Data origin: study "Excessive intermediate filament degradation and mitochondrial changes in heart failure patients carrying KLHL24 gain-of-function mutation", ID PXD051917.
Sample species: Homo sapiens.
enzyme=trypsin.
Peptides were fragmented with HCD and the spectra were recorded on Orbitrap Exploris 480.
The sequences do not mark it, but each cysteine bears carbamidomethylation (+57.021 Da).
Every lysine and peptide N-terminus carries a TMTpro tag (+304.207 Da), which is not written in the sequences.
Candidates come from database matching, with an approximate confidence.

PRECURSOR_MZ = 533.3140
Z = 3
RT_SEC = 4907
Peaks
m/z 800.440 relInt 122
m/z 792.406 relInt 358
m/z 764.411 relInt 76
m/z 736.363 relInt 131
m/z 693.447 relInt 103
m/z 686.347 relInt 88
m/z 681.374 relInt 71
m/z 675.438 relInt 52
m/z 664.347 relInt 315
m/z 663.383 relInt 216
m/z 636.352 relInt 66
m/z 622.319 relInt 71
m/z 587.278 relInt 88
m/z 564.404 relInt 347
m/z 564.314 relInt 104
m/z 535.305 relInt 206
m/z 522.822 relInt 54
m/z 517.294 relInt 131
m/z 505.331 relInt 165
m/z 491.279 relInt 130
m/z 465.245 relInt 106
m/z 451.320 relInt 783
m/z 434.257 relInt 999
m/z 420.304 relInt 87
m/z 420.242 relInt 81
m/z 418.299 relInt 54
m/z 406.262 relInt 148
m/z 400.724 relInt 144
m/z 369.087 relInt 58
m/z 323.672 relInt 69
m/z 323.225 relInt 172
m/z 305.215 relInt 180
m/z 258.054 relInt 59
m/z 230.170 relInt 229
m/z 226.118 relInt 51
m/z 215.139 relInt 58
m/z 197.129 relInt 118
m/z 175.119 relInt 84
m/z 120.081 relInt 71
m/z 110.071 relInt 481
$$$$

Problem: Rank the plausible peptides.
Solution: ETEQLEIK, probability 99%

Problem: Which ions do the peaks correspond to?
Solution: 305.215 (intact tag); 406.262 (a1); 434.257 (b1); 451.320 (y1); 517.294 (b2-H2O); 535.305 (b2); 564.404 (y2); 636.352 (a3); 664.347 (b3); 675.438 (y3-H2O); 693.447 (y3); 764.411 (a4); 792.406 (b4)

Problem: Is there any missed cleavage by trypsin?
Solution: Zero missed sites.